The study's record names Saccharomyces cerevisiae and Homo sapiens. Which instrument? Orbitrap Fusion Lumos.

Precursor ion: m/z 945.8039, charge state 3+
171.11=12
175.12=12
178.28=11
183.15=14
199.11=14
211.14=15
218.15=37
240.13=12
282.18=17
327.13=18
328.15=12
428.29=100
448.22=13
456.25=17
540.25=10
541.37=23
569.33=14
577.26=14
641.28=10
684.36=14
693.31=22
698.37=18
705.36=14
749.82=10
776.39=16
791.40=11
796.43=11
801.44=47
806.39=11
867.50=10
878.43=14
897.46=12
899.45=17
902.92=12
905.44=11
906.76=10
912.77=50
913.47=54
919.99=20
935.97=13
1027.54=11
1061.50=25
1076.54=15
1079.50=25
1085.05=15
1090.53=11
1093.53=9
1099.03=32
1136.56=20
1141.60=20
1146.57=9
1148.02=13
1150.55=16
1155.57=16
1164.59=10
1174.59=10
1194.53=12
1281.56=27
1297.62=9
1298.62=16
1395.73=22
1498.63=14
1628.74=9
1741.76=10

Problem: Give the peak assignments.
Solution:
218.15: y2 +AK
428.29: y4 +PI
541.37: y5 +I
867.50: y8 +PND
801.44: y15^2+
1076.54: y20^2+
199.11: b2 +TP
328.15: b3 +E
456.25: b4 +K
569.33: b5 +L
684.36: b6 +D
899.45: b8 +NT
1148.02: b21^2+
919.99: y18-98^2+
1027.54: y20-98^2+
1085.05: y21-98^2+
1141.60: y22-98^2+
1136.56: b11-98
935.97: b18-98^2+
1099.03: b21-98^2+
1155.57: b22-98^2+
171.11: a2
183.15: int(IP-28)
211.14: int(IP)
282.18: int(PIA)
327.13: int(PND)

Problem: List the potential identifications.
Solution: TPEKLDNTPAS(ph)PPRSPAEPNDIPIAK
Estimated confidence: high, 95%
Also possible: -

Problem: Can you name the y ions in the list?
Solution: y2, y4, y5, y8, y15 and y20.

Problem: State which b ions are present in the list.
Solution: b2, b3, b4, b5, b6, b8 and b21.

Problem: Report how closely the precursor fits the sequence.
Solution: Theory gives m/z 945.8023; the error is then +1.7 ppm.

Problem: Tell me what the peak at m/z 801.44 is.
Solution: m/z 801.44 = y15^2+; the last 15 residues (PPRSPAEPNDIPIAK), charge 2+.